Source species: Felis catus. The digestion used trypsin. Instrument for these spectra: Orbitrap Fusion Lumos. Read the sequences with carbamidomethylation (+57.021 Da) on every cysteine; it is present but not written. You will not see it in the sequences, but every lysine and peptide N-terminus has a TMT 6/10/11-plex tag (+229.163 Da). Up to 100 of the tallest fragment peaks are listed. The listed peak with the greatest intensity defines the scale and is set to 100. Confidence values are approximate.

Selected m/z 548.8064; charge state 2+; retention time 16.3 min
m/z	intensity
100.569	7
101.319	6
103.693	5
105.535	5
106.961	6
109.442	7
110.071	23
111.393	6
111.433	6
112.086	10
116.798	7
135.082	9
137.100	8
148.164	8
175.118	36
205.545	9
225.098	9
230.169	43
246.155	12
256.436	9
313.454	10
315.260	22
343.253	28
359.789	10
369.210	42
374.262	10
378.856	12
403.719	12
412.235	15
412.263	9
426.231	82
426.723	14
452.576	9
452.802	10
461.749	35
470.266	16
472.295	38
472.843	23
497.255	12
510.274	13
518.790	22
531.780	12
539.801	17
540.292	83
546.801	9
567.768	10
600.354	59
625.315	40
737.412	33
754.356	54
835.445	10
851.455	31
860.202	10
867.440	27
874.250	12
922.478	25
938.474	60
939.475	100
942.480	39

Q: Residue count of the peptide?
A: 7 amino acid residues.

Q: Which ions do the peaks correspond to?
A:
p-NH3(2+)	540.292
b5(2+)	426.231
b3	600.354
y6	754.356
tag ion	230.169
b4(2+)	369.210
y5	625.315
b2	472.295
y1	175.118
b6(2+)	461.749
b4	737.412
b5	851.455
b1	343.253
immonium H	110.071
a1	315.260
p-H2O(2+)	539.801
y4	497.255
y2	246.155
immonium R-NH3	112.086

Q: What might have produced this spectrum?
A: IEQHNAR
Conf.: 99%

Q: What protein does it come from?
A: Carbohydrate kinase PfkB domain-containing protein (KHK, A0ABI7XFM4), residues 198 to 204.

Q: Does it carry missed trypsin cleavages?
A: Zero.

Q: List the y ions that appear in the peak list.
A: y1, y2, y4, y5 and y6.